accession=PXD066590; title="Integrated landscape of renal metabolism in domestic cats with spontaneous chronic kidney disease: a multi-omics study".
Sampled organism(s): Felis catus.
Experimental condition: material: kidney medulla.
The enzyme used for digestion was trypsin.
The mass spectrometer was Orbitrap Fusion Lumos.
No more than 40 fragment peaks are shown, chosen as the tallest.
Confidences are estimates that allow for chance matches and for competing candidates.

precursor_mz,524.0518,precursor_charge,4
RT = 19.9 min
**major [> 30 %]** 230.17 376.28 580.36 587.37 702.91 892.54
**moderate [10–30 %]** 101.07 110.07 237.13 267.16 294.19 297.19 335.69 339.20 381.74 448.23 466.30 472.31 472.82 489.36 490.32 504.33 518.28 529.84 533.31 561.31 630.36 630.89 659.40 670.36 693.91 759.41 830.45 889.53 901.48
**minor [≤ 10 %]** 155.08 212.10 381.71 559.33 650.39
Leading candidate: VHGPGIQSGTTNK[TMT6plex]PNK[TMT6plex] (almost certain)
Modifications: a TMT 6/10/11-plex tag on K13 and a TMT 6/10/11-plex tag on K16; Chemical formula: C85[13C]8H155N25[15N]2O27; Theoretical neutral mass: 2092.1795 Da; Bonds covered: 12 of 15; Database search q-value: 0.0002; Source protein: Calponin-homology (CH) domain-containing protein (FLNA, A0ABI7VSR4); Residues: 1360-1375; Order not fixed by the main ion series: V1-H2, G3-G5
Fragment annotation: 376.28 (y1+), 490.32 (y2+), 587.37 (y3+), 294.19 (y3++), 472.82 (y4++), 529.84 (y5++), 580.36 (y6++), 630.89 (y7++), 659.40 (y8++), 702.91 (y9++), 237.13 (b2+), 448.23 (b5+), 561.31 (b6+), 472.31 (y2-H2O+), 650.39 (y8-H2O++), 693.91 (y9-H2O++), 155.08 (int(GP)), 212.10 (int(PN)), 101.07 (Q immonium), 110.07 (H immonium), 230.17 (tag ion)